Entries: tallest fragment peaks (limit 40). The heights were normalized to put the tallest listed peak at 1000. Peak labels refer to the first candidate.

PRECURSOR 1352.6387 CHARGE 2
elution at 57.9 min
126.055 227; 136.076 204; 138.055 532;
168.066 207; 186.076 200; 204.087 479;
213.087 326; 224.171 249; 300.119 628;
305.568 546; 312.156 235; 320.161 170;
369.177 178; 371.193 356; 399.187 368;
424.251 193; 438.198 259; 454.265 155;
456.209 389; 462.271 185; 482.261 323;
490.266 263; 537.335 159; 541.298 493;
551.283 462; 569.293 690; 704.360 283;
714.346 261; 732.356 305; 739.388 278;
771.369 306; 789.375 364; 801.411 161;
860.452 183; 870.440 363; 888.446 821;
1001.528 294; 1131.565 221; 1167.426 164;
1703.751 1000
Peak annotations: 136.076 Y immonium; 213.087 int PD; 224.171 y2; 300.119 b3; 312.156 int PDV; 320.161 int YGV; 369.177 int PDVG; 371.193 a4; 399.187 b4; 424.251 y4; 438.198 b5-H2O; 456.209 b5; 482.261 int PDVGL; 537.335 y5; 541.298 a6; 551.283 b6-H2O; 569.293 b6; 704.360 a7; 714.346 b7-H2O; 732.356 b7; 739.388 y7; 771.369 b8-H2O; 789.375 b8; 860.452 a9; 870.440 b9-H2O; 888.446 b9; 1001.528 b10; 1131.565 y10; 1703.751 y15
First choice: SPDVGLYGVIPEC(+57.02)GETYQSDLAEAK(+6.02), near certain
Modified residues: carbamidomethylation on C13 and a heavy SILAC label on K25 | Elemental formula: C111[13C]6H180N28O43S | Bonds covered: 13 of 24 | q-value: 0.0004 | Protein match: Ras GTPase-activating-like protein IQGAP1 (Iqgap1, Q9JKF1) | Residues: 648-672 | Protein's organism: Mus musculus

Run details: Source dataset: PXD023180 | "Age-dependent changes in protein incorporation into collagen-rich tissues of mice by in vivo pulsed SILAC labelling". Taxonomy: Mus musculus. Conditions of this sample: treatment: pulsed SILAC heavy lysine diet. The enzyme used for digestion was trypsin. The fragmentation method was HCD.